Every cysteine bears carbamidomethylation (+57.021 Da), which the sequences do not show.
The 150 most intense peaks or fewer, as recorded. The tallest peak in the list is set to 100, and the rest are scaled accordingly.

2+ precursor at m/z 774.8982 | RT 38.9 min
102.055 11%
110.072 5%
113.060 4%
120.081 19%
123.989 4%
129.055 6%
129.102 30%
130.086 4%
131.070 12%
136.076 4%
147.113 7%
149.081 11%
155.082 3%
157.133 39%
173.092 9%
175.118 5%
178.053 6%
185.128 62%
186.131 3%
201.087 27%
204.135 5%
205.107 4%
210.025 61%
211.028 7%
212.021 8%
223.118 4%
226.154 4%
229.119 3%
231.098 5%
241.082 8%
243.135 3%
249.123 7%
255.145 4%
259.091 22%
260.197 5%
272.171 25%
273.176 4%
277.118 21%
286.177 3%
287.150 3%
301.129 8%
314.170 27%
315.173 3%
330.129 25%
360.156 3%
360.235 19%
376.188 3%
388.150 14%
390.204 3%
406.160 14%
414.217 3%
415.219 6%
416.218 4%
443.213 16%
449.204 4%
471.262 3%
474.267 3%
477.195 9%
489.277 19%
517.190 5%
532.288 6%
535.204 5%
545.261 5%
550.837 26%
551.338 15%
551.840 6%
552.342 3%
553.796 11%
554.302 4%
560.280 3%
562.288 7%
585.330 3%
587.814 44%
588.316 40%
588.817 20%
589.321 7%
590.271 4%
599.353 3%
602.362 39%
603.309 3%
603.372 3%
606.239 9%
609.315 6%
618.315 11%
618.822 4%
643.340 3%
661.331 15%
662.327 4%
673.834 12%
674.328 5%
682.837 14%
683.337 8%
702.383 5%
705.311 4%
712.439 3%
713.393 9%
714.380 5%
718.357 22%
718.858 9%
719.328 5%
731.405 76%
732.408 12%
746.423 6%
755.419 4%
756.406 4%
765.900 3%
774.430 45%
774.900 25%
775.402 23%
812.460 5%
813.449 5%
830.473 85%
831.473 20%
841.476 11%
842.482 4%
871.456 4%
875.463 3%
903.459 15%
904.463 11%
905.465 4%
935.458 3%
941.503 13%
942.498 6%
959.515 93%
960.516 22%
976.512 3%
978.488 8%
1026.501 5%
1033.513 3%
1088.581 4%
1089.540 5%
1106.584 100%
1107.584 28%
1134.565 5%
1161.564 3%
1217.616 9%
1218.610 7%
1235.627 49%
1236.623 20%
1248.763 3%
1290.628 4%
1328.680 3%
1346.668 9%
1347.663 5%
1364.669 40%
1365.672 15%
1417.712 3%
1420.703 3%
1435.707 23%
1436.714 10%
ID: IAEEFEVELERGK (99%)
Molecular formula: C68H109N17O24; Backbone bonds with an ion: 12 of 12; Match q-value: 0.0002; Protein: Pyruvate carboxylase, mitochondrial (PC, P11498); Position in protein: 1044-1056
Explained peaks: 102.055: imm E; 120.081: imm F; 129.102: y1-H2O; 130.086: y1-NH3; 147.113: y1; 157.133: a2; 173.092: int AE-CO; 185.128: b2; 186.131: b2+i; 201.087: int AE; 204.135: y2; 229.119: int EV; 231.098: int EE-CO; 241.082: int EE-H2O; 243.135: int EL; 249.123: int EF-CO; 259.091: int EE; 277.118: int EF; 286.177: a3; 314.170: b3; 315.173: b3+i; 330.129: int AEE; 360.235: y3; 376.188: int FEV; 388.150: int EEF-H2O; 406.160: int EEF; 415.219: a4; 443.213: b4; 477.195: int AEEF; 489.277: y4; 535.204: int EEFE; 553.796: y9^2; 554.302: y9^2+i; 585.330: y5-NH3; 602.362: y5; 609.315: y10-H2O^2; 618.315: y10^2; 618.822: y10^2+i; 673.834: y11-H2O^2; 682.837: y11^2; 683.337: y11^2+i; 713.393: y6-H2O; 714.380: y6-NH3; 718.357: y12^2; 718.858: y12^2+i; 719.328: b6; 731.405: y6; 732.408: y6+i; 765.900: parent-H2O^2; 774.900: parent^2; 775.402: parent^2+i; 812.460: y7-H2O; 813.449: y7-NH3; 830.473: y7; 831.473: y7+i; 941.503: y8-H2O; 959.515: y8; 960.516: y8+i; 1088.581: y9-H2O; 1106.584: y9; 1107.584: y9+i; 1217.616: y10-H2O; 1218.610: y10-H2O+i; 1235.627: y10; 1236.623: y10+i; 1346.668: y11-H2O; 1347.663: y11-H2O+i; 1364.669: y11; 1365.672: y11+i; 1435.707: y12; 1436.714: y12+i

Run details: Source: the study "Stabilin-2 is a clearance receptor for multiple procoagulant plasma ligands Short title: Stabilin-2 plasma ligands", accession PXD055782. The sample comes from Homo sapiens. enzyme=trypsin. Peptides were fragmented with HCD and the spectra were recorded on Q Exactive.